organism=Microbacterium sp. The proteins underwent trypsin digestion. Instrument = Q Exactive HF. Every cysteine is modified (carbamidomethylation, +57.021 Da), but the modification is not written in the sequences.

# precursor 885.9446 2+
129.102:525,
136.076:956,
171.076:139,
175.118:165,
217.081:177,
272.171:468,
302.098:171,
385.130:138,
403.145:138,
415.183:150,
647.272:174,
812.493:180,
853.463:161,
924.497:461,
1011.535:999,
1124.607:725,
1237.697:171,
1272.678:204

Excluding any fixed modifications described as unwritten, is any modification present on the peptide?
No reportable modification.

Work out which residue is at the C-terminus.
Arginine (R)

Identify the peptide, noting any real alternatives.
DGETMLLSATSAGKHPR
Probability correct: 99%

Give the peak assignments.
175.118 -> y1+, 272.171 -> y2+, 302.098 -> b3+, 385.130 -> b4-H2O+, 403.145 -> b4+, 647.272 -> b6+, 853.463 -> y8+, 924.497 -> y9+, 1011.535 -> y10+, 1124.607 -> y11+, 1237.697 -> y12+

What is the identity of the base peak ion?
The peak at m/z 1011.535 is y10+: the last 10 residues (SATSAGKHPR), charge 1+.